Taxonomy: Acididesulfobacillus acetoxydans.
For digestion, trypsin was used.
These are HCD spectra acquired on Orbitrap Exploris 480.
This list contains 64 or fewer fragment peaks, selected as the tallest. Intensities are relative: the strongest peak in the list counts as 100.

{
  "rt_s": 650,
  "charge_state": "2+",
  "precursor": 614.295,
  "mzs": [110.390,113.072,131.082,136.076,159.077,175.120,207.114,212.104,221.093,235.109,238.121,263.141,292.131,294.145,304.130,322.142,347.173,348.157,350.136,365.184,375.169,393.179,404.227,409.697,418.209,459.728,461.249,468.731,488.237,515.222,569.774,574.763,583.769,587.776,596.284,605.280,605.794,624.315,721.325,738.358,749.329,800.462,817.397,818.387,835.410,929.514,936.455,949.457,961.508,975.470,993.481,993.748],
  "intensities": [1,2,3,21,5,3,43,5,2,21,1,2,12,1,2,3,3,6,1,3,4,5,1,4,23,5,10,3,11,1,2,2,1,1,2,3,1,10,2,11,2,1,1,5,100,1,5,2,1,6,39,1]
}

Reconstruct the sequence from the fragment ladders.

With a charge of 2+, the precursor at m/z 614.295 amounts to 1226.575 Da as a neutral molecule.

y-ion ladder, read starting at the C-terminus, from H2O plus a proton (19.018):
y1 175.120: +156.102 = R
y3 404.227: +229.107 = possibly Q + T (order not shown)
y4 461.249: +57.022 = G
y5 624.315: +163.066 = Y
y6 738.358: +114.043 = N
y7 835.410: +97.052 = P
y8 936.455: +101.045 = T
y9 993.481: +57.026 = G
Last y ion to whole peptide (MH+): 234.10 = possibly A + Y, or F + S, or H + P (order not shown)

b series (read from the N-terminus; start 1.007, a proton):
b2 235.109: +234.102 = possibly A + Y, or F + S, or H + P (order not shown)
b3 292.131: +57.022 = G
b4 393.179: +101.048 = T

Putting the steps together: [234.102]GTPNYG[229.107]R. This is not a full sequence.

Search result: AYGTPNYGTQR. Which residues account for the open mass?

The gap of 234.102 is AY, calculated 234.100.
The gap of 229.107 is TQ, calculated 229.106.
The peptide's calculated mass is 1226.568 Da.

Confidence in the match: 0.99
Marked peaks: 835.410 [y7]; 207.114 [a2]; 993.481 [y9]; 418.209 [y7 2+]; 235.109 [b2]; 136.076 [imm(Y)]; 292.131 [b3]; 738.358 [y6]; 488.237 [y9-H2O 2+]; 624.315 [y5]; 461.249 [y4]; 975.470 [y9-H2O]; 393.179 [b4]; 936.455 [y8]; 159.077 [int GT]; 818.387 [y7-NH3]; 459.728 [y8-H2O 2+]; 212.104 [int PN]; 375.169 [b4-H2O]; 409.697 [y7-NH3 2+]; 468.731 [y8 2+]; 131.082 [int GT-CO]; 175.120 [y1]; 322.142 [int YGT]; 365.184 [a4]; 569.774 [y10-H2O 2+]; 304.130 [int YGT-H2O]; 721.325 [y6-NH3]; 221.093 [int YG]; 749.329 [b7-H2O]; 817.397 [y7-H2O]; 404.227 [y3]